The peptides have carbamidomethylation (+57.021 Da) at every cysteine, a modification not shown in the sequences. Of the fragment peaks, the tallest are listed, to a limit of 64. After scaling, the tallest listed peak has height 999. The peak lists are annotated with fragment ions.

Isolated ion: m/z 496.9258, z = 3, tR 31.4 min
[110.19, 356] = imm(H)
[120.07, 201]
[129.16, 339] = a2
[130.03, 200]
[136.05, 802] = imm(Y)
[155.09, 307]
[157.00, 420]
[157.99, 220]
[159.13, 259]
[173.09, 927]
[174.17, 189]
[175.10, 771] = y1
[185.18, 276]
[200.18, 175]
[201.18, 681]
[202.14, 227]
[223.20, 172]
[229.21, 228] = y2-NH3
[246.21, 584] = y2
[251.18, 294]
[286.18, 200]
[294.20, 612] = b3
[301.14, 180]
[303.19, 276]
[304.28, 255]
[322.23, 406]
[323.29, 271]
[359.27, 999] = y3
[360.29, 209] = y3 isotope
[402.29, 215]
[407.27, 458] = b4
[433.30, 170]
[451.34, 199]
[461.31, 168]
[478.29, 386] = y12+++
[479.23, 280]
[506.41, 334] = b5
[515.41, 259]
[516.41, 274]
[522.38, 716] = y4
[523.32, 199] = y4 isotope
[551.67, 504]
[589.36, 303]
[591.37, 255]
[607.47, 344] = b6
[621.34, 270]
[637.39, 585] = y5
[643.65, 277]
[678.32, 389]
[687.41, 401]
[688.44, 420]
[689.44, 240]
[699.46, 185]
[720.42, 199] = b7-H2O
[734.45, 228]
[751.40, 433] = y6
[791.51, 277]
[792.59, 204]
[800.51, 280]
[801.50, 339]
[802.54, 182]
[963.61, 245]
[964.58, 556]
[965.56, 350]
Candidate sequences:
1) GVHIVTMNDYLAR, near certain, 99%
Mods: none
Formula: C65H105N19O19S
Mass error: +0.1 ppm
Bonds covered: 11 of 12
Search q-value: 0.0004

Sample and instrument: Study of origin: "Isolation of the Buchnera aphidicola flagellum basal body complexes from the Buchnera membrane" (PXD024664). Sample: Buchnera aphidicola str. APS (Acyrthosiphon pisum). Experimental condition: strain: APS (symbiont of Acyrthosiphon pisum); material: Buchnera cells isolated from pea aphids; host: Acyrthosiphon pisum line LSR1, 4th instar. The protease used was trypsin. Measurements were performed with Orbitrap Fusion as the instrument. Fragment masses are of low resolution, good to about 0.5 m/z.